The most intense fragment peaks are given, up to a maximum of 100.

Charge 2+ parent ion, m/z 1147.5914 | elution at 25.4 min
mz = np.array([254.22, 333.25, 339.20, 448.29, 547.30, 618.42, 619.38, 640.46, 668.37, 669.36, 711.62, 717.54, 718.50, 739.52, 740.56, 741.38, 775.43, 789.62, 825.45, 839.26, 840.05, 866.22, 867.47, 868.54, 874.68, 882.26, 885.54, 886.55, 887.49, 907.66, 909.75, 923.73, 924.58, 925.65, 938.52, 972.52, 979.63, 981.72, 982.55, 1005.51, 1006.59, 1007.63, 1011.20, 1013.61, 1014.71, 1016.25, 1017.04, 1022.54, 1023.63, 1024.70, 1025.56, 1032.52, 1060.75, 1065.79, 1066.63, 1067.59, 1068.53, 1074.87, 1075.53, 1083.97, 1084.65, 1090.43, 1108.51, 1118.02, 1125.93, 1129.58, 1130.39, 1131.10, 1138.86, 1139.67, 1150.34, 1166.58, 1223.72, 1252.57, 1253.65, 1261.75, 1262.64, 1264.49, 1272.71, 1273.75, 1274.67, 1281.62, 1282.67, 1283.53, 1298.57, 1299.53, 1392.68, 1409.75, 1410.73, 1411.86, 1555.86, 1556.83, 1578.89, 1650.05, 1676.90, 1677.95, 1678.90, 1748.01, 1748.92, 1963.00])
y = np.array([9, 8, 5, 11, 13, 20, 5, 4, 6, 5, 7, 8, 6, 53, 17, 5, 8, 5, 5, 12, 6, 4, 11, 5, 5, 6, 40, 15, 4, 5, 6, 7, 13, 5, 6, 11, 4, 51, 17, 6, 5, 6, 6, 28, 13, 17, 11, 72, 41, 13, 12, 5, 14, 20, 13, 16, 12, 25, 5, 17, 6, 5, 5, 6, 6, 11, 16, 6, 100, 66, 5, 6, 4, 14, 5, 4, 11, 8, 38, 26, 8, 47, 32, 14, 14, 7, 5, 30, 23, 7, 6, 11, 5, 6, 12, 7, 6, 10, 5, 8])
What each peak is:
1138.86	p-H2O++
1022.54	b11
739.52	b8
981.72	b21++
1281.62	b14
1023.63	b11 M+1
885.54	y9
1272.71	y13
1282.67	b14 M+1
1409.75	b15
1013.61	y10
1273.75	y13 M+1
1074.87	b23++
1410.73	b15 M+1
618.42	y6
740.56	b8 M+1
886.55	y9 M+1
1060.75	y23-H2O++
1014.71	y10 M+1
547.30	y5
1676.90	b18
867.47	y9-H2O
448.29	y4
1748.01	b19
254.22	b2
1264.49	b14-NH3
717.54	y7
333.25	y3
1677.95	b18 M+1
668.37	b7
1005.51	b11-NH3
1166.58	b13
1555.86	y16
619.38	y6 M+1
1392.68	b15-NH3
1748.92	b19 M+1
640.46	a7
Suggested sequence: RPAGTNAAPADGSDKPAVAVDSVK (prob. 0.99)
Modifications: none; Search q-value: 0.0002

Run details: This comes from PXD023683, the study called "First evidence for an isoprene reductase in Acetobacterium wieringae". Experimental condition: organism: enrichment culture (Acetobacterium wieringae and Comamonas sp.); material: cells; medium: H2/bicarbonate minimal medium; treatment: no isoprene; time: 10 days. The peptides come from proteins digested with trypsin. MS2 spectra: HCD, acquired on Orbitrap Fusion Lumos. MS2 resolution: low (0.5 m/z tolerance).